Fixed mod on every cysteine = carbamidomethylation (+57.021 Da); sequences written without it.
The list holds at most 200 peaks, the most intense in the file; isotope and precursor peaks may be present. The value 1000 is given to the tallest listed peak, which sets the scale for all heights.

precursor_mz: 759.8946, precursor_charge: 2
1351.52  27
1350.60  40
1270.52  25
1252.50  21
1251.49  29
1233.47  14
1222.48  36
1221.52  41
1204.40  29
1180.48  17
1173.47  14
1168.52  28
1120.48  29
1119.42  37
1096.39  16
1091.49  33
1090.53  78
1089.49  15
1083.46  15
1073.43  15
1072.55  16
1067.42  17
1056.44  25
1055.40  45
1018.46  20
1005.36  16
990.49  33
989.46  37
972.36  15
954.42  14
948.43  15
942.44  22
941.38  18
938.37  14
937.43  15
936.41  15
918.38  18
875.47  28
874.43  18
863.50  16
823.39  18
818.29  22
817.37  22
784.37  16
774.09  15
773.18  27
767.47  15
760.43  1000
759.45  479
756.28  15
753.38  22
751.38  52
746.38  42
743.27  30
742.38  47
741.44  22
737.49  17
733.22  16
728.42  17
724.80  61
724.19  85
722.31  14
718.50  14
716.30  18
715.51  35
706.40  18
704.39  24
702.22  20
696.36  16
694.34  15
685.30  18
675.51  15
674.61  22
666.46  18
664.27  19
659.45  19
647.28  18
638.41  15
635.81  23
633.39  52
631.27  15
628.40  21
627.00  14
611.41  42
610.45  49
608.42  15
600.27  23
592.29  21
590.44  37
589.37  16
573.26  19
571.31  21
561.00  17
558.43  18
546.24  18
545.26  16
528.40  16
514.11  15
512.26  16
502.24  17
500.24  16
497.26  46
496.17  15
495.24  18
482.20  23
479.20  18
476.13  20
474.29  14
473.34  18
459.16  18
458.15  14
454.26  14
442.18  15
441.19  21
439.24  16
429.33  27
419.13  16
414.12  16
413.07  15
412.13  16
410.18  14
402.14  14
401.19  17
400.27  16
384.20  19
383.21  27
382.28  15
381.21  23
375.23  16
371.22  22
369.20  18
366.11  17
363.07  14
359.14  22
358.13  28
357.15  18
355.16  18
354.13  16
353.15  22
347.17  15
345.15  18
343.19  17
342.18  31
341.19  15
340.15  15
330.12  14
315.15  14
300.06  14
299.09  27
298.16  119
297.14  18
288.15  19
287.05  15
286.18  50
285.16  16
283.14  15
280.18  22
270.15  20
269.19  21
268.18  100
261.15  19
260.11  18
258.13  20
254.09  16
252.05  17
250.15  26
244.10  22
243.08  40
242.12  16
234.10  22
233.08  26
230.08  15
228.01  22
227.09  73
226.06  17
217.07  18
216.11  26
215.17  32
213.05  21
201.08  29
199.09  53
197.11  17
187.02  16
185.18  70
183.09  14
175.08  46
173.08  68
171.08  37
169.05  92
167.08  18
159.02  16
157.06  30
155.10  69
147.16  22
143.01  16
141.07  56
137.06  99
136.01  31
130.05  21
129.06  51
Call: APEMTNELK[Label:13C(6)15N(2)]NDLK[Label:13C(6)15N(2)]
Certainty: confident
Formula: C51[13C]12H107N13[15N]4O23S | Calculated mass: 1517.7730 Da | Matched intensity: 18% | Backbone bonds with an ion: 11 of 12 | From protein: Deoxynucleotidyltransferase terminal-interacting protein 2 (DNTTIP2, Q5QJE6) | Protein positions: 650-662 | Observed mass: 1517.775 Da | Order not fixed by the main ion series: A1-P2
Assignments: 298.16 (b3), 268.18 (y2), 137.06 (y1-H2O), 169.05 (b2), 1090.53 (y9), 155.10 (y1), 141.07 (a2), 633.39 (y5), 497.26 (y4), 746.38 (y6), 1221.52 (y10), 1350.60 (y11), 989.46 (y8), 1222.48 (y10 iso1), 1091.49 (y9 iso1), 1251.49 (b11), 875.47 (y7), 383.21 (y3), 1351.52 (y11 iso1), 250.15 (y2-H2O), 1252.50 (b11 iso1), 479.20 (y4-H2O), 502.24 (a5), 401.19 (a4), 756.28 (b7-NH3)

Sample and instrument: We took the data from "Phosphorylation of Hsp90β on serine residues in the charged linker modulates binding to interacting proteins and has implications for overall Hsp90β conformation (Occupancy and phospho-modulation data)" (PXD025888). The origin of the sample is Homo sapiens. Instrument used: Orbitrap Fusion. Expect fragment mass errors of up to 0.5 m/z.